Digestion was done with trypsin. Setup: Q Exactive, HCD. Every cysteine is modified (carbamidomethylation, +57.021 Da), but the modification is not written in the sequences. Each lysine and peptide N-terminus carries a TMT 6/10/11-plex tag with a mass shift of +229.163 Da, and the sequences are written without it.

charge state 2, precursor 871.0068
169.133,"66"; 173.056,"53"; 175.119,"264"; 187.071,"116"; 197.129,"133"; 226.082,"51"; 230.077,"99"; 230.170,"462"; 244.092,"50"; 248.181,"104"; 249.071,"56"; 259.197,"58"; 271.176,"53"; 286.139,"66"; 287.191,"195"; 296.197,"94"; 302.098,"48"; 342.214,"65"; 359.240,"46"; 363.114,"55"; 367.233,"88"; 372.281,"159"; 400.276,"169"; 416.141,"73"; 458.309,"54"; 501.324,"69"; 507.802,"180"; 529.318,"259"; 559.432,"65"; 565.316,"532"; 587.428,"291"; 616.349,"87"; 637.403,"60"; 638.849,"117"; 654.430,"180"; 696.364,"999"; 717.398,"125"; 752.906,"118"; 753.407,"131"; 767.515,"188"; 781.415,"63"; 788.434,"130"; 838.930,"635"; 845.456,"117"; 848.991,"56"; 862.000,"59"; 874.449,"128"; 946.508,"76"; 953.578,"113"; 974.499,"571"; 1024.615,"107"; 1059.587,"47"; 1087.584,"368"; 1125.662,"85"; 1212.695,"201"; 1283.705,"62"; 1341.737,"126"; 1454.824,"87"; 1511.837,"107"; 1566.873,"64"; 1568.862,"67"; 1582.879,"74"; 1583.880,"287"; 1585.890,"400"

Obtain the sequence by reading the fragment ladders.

The precursor ion (m/z 871.0068, charge 2+) has a neutral mass of 1739.999 Da.

y-ion ladder, read starting at the C-terminus, from H2O plus a proton (19.018):
y1 175.119: +156.101 = R
y3 359.240: +184.121 = tentatively A + L/I, order unknown
y4 458.309: +99.069 = V
y6 654.430: +196.121 = tentatively P + V, order unknown
y7 767.515: +113.085 = L/I
y? 953.578: +186.063 = tentatively W, or A + D, or E + G, order unknown
y? 1024.615: +71.037 = A
y? 1125.662: +101.047 = T
y? 1212.695: +87.033 = S
y? 1341.737: +129.042 = E
y? 1454.824: +113.087 = L/I
From the end of the y ladder to the whole peptide (MH+): 286.18 = G with the terminal +229.16

For the b series, read from the N-terminus and start from a proton (1.007):
b1 287.191: +286.184 = G with the terminal +229.16
b2 400.276: +113.085 = L/I
b3 529.318: +129.042 = E
b4 616.349: +87.031 = S
b5 717.398: +101.049 = T
b6 788.434: +71.036 = A
b7 845.456: +57.022 = G
b8 974.499: +129.043 = E
b9 1087.584: +113.085 = L/I
b11 1283.705: +196.121 = tentatively P + V, order unknown

Result: GLESTAGEL[gap 196.121]V[gap 184.121]R, incomplete where a mass is shown. Leu and Ile weigh the same, so both are written L.

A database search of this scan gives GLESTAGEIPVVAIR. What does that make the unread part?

- PV: calculated 196.121, observed 196.121
- AI: calculated 184.121, observed 184.121
The whole peptide comes to 1739.998 Da, against 1739.999 measured.

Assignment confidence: very strong, 99%
Explained peaks: y1 +R = 175.12, y3 +AI = 359.24, y4 +V = 458.31, y6 +PV = 654.43, y7 +I = 767.52, y9 +GE = 953.58, y10 +A = 1024.62, y11 +T = 1125.66, y12 +S = 1212.70, y13 +E = 1341.74, y14 +L = 1454.82, b1 +G = 287.19, b2 +L = 400.28, b3 +E = 529.32, b4 +S = 616.35, b5 +T = 717.40, b6 +A = 788.43, b7 +G = 845.46, b8 +E = 974.50, b9 +I = 1087.58, b11 +PV = 1283.71, y2-NH3 = 271.18, y3-NH3 = 342.21, y6-NH3 = 637.40, a1 = 259.20, a2 = 372.28, a3 = 501.32, a8 = 946.51, a9 = 1059.59, precursor-H2O++ = 862.00, internal PV-CO = 169.13, internal GE = 187.07, internal PV = 197.13, internal PVV = 296.20, internal PVVA = 367.23, tag ion = 230.17